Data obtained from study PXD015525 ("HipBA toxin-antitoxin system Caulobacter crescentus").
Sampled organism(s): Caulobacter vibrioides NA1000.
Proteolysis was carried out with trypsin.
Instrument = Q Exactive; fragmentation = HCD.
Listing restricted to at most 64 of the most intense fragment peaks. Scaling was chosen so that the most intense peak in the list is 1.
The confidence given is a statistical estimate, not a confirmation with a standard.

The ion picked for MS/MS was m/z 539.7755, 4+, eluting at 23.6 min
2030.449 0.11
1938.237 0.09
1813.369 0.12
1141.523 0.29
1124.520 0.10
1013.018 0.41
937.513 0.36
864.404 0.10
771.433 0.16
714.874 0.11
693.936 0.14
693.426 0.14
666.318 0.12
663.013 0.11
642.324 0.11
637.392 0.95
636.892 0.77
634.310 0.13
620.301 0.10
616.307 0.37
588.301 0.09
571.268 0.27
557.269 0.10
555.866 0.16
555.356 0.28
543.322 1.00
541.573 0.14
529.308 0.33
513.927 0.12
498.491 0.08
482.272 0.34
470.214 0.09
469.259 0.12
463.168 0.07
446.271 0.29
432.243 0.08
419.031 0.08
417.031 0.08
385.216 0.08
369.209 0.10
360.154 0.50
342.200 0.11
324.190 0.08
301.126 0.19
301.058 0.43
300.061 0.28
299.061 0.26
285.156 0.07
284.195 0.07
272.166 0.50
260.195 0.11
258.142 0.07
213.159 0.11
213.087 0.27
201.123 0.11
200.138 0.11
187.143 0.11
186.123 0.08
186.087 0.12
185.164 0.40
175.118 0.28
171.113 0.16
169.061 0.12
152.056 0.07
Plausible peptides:
- YHGPKDDLSQPFDLPTAVR - 90%
Mods: none
Elemental formula: C97H146N26O30
Mass error: +1.4 ppm
Share of listed intensity explained: 26%
Protein match: M28-family zinc peptidase (CCNA_02662, A0A0H3CB63)
Position in protein: 482-500
Order not shown by the fragments: Y1-H2, G3-Q10, P11-F12, D13-L14, T16-V18
Assignments: 175.118 = y1 +R; 446.271 = y4 +TAV; 543.322 = y5 +P; 272.166 = y5(2+); 771.433 = y7 +DL; 301.126 = b2 +YH; 1141.523 = b10; 571.268 = b10(2+); 360.154 = PFD internal